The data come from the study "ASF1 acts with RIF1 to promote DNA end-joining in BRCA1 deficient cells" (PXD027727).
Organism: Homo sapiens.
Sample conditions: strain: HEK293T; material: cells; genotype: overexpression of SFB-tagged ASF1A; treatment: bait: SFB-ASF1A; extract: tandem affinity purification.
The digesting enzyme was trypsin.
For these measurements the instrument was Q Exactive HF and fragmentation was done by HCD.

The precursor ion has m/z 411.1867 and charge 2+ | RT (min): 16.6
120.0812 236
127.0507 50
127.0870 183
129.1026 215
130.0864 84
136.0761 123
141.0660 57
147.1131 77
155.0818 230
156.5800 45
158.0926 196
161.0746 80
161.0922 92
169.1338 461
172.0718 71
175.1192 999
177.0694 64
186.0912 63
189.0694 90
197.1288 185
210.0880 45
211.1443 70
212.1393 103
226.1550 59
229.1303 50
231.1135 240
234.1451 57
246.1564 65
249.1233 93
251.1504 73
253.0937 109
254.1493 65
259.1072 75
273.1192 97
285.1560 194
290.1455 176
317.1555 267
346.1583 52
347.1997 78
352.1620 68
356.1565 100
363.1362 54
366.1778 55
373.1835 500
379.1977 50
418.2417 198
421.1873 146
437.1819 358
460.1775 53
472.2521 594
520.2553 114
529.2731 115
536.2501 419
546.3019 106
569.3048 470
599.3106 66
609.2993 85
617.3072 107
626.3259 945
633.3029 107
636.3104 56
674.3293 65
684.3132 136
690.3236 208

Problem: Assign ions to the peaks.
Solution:
mz,ion
175.1192,y1
290.1455,y2
437.1819,y3
536.2501,y4
633.3029,y5
317.1555,y5 2+
690.3236,y6
189.0694,b2
158.0926,y1-NH3
273.1192,y2-NH3
373.1835,y3-CH4SO
472.2521,y4-CH4SO
569.3048,y5-CH4SO
285.1560,y5-CH4SO 2+
626.3259,y6-CH4SO
161.0746,a2
254.1493,int(GPV)

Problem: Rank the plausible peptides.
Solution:
1. MGPVM[Oxidation]DR (prob. 0.98)

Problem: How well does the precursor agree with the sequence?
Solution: theoretical_mz=411.1858; error=+2.1 ppm.

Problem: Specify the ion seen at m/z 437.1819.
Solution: m/z 437.1819 is due to y3, that is, the last 3 residues (MDR), charge 1+.

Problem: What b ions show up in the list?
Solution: b2.